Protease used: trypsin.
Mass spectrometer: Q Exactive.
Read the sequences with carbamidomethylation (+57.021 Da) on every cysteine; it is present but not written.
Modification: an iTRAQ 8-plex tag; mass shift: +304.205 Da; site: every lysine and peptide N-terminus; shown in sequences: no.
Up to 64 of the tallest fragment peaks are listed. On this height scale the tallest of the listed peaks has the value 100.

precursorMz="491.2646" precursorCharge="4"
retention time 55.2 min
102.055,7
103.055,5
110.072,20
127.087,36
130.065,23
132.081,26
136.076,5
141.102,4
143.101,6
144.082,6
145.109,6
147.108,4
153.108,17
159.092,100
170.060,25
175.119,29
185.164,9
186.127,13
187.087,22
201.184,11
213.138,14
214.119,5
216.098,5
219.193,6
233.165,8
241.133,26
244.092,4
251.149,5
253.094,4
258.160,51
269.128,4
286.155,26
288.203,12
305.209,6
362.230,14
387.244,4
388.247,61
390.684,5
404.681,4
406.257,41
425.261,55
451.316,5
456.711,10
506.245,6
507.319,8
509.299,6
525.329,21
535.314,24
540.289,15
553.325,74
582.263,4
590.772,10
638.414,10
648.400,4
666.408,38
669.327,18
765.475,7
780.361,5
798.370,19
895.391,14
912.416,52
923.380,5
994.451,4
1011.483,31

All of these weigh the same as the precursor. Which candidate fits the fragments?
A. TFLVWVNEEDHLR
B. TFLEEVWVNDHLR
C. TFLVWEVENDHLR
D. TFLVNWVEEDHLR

A.

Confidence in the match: firm, 99%
Marked peaks: 102.055 immonium E, 110.072 immonium H, 159.092 immonium W, 175.119 y1, 213.138 y3++, 214.119 int. VN, 216.098 int. NE-CO, 244.092 int. NE, 251.149 int. HL, 253.094 int. DH, 258.160 int. VW-CO, 286.155 int. VW, 288.203 y2, 390.684 y6-H2O++, 406.257 b1, 425.261 y3, 456.711 y7++, 506.245 y8++, 525.329 a2, 535.314 b2-H2O, 540.289 y4, 553.325 b2, 590.772 y9-NH3++, 638.414 a3, 648.400 b3-H2O, 666.408 b3, 669.327 y5, 765.475 b4, 780.361 y6-H2O, 798.370 y6, 895.391 y7-NH3, 912.416 y7, 994.451 y8-NH3, 1011.483 y8